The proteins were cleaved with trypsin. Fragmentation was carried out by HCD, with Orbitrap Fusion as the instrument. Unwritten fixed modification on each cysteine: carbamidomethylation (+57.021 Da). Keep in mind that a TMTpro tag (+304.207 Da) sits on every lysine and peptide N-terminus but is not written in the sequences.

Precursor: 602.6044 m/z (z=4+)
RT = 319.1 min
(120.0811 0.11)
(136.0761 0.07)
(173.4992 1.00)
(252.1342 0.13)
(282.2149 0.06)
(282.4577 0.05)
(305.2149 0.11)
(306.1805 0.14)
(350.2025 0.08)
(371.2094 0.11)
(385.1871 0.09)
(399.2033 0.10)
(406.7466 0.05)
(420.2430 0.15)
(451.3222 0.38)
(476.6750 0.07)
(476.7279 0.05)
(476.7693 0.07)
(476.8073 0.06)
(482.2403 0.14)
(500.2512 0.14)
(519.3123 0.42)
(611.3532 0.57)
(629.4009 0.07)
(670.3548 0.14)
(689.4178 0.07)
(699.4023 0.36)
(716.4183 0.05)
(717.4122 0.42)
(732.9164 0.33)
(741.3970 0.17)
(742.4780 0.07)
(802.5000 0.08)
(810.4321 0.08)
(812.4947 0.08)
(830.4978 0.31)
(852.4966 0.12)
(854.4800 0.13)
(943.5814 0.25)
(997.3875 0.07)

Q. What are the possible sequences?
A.
1. DVPTILPPGFTIGAICK (secure)

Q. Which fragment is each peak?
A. 611.3532: y2, 519.3123: b2, 717.4122: b4, 451.3222: y1, 699.4023: b4-H2O, 732.9164: y11(2+), 830.4978: b5, 943.5814: b6, 420.2430: b1, 500.2512: internal PPGFT, 306.1805: y2(2+), 252.1342: internal PPG, 852.4966: y5, 120.0811: immonium F, 305.2149: tag ion, 399.2033: internal PPGF, 802.5000: a5, 812.4947: b5-H2O, 689.4178: a4

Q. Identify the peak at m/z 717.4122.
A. The ion b4 accounts for m/z 717.4122: the first 4 residues (DVPT), charge 1+.

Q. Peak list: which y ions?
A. y1, y2, y5 and y11.

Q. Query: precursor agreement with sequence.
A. Error +1.8 ppm vs. calculated m/z 602.6033.